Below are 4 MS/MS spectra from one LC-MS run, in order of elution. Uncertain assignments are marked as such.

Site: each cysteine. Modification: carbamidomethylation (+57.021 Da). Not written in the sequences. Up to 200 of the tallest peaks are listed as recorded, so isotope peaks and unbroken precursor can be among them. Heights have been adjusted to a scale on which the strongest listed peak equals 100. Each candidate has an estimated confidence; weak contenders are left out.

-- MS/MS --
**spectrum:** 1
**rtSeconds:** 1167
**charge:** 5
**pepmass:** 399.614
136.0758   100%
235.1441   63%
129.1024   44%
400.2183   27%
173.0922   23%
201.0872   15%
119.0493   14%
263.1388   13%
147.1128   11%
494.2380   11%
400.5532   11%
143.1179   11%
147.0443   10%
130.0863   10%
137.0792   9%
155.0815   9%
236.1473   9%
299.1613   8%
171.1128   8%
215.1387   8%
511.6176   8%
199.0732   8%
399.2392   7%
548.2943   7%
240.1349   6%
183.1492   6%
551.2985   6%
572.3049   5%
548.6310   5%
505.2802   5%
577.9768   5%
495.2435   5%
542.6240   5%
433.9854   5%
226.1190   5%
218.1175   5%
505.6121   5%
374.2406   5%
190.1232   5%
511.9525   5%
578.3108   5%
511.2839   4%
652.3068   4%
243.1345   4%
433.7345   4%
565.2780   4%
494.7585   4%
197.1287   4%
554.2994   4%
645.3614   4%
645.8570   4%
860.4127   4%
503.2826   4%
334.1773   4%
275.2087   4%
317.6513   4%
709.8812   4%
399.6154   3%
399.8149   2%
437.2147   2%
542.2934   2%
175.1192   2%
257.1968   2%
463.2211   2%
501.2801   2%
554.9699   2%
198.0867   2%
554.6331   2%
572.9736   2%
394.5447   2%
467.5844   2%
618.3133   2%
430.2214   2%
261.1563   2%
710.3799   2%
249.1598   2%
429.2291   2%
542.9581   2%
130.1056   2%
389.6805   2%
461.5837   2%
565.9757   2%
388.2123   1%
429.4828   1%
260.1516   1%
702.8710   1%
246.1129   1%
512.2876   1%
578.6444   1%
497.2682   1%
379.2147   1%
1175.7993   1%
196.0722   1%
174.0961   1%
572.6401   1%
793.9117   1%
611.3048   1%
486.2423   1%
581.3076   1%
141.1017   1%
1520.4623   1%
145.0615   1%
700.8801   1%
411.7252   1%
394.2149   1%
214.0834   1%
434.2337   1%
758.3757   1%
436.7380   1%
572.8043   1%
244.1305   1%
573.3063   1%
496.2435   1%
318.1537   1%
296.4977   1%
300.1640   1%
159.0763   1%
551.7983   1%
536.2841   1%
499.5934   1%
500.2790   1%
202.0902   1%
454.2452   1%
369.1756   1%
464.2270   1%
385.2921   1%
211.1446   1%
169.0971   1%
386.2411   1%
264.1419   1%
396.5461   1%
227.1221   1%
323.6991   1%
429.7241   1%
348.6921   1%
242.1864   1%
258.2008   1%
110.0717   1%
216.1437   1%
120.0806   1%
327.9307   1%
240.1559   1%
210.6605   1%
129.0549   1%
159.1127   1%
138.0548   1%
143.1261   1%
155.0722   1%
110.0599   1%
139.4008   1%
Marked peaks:
y1: 147.1128
y2: 275.2087
y5 2+: 323.6991
y9 2+: 581.3076
y10 2+: 645.3614
y11 2+: 709.8812
y12 3+: 511.2839
y13 3+: 554.2994
y14 3+: 577.9768
b2: 263.1388
b3: 334.1773
b4: 463.2211
y1-H2O: 129.1024
y1-NH3: 130.0863
y2-H2O: 257.1968
y3-H2O: 385.2921
y6-H2O 2+: 379.2147
y9-H2O 2+: 572.3049
y11-H2O 2+: 700.8801
a2: 235.1441
precursor 5+: 399.6154
int. VA-CO: 143.1179
int. VA: 171.1128
int. AE-CO: 173.0922
int. AE: 201.0872
int. EI-CO: 215.1387
int. EI: 243.1345
int. KEK: 386.2411
immonium Y: 136.0758
y1-H2O M+1: 130.1056
immonium Y M+1: 137.0792
int. AE-CO M+1: 174.0961
int. AE M+1: 202.0902
int. EI-CO M+1: 216.1437
a2 M+1: 236.1473
y2-H2O M+1: 258.2008
b2 M+1: 264.1419
precursor 5+ M+1: 399.8149
b4 M+1: 464.2270
y12 3+ M+1: 511.6176
y12 3+ M+2: 511.9525
y12 3+ M+3: 512.2876
y13 3+ M+1: 554.6331
y13 3+ M+2: 554.9699
y9-H2O 2+ M+1: 572.8043
y9-H2O 2+ M+2: 573.3063
y14 3+ M+1: 578.3108
y14 3+ M+2: 578.6444
y10 2+ M+1: 645.8570
y11 2+ M+1: 710.3799
What it could be:
#1 YVAEIEKEKEENEKKK (0.99)

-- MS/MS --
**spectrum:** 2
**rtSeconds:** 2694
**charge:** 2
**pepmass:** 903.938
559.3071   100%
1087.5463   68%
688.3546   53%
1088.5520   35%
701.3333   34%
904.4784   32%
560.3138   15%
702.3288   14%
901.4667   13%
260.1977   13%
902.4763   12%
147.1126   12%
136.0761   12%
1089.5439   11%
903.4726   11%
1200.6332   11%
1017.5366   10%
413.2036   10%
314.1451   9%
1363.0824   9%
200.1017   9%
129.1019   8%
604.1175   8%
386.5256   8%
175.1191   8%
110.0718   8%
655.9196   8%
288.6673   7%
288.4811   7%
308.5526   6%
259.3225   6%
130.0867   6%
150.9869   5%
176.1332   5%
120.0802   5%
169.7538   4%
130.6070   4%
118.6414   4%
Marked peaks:
y1: 147.1126
y2: 260.1977
y5: 559.3071
y6: 688.3546
y8: 901.4667
y9: 1087.5463
y10: 1200.6332
y1-H2O: 129.1019
y1-NH3: 130.0867
b6-H2O: 701.3333
int. AQ: 200.1017
int. AQN: 314.1451
int. VEPS: 413.2036
immonium Y: 136.0761
y5 M+1: 560.3138
y8 M+1: 902.4763
y8 M+2: 903.4726
y9 M+1: 1088.5520
What it could be:
#1 EYAQNIWNVEPSDLK picked at isotope +1 (0.90)

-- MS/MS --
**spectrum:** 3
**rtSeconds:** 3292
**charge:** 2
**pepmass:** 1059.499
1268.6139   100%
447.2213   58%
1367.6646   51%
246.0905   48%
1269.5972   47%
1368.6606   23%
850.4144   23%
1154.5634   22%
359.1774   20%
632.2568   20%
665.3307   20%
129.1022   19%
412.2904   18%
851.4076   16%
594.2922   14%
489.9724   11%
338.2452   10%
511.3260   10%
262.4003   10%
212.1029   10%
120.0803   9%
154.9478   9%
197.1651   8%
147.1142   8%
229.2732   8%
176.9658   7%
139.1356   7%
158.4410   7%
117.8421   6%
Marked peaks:
y1: 147.1142
y4: 447.2213
y5: 594.2922
y6: 665.3307
y13: 1367.6646
b2: 246.0905
b3: 359.1774
b8: 850.4144
b12: 1268.6139
y1-H2O: 129.1022
immonium F: 120.0803
y13 M+1: 1368.6606
What it could be:
#1 MNLASSFVN(+0.98)GFVNAAFGQDK (0.65)
#2 MNLASSFVNGFVN(+0.98)AAFGQDK (0.25)
The peaks do not settle the modification site.

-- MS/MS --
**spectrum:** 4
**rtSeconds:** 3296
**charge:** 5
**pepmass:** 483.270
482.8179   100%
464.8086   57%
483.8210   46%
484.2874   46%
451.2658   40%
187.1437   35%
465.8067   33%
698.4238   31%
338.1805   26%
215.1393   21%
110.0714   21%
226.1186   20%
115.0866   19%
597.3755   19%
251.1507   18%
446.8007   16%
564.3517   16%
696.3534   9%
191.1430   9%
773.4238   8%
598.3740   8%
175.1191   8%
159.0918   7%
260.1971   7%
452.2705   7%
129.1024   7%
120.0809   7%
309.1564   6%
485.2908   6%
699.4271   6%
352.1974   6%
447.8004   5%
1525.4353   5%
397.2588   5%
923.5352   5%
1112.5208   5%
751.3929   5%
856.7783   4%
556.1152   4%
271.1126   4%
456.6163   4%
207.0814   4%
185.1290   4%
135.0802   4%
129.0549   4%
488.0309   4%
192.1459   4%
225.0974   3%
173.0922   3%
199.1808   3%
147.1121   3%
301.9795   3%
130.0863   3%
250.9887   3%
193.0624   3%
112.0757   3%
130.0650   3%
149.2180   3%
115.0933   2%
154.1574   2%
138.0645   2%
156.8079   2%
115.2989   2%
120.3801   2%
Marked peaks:
y1: 147.1121
y2: 260.1971
y3: 397.2588
y5: 597.3755
y6: 698.4238
y8: 923.5352
b2: 215.1393
b3: 352.1974
y1-H2O: 129.1024
y1-NH3: 130.0863
a2: 187.1437
int. LSH: 338.1805
int. LSHL: 451.2658
immonium H: 110.0714
immonium W: 159.0918
int. LSHL M+1: 452.2705
y5 M+1: 598.3740
y6 M+1: 699.4271
What it could be:
#1 TLHTTASNWLHLIPQTLSHLK picked at isotope +1 (0.90)

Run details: The analysed material came from Homo sapiens. Protein digestion was performed with trypsin. Method used for fragmentation: HCD.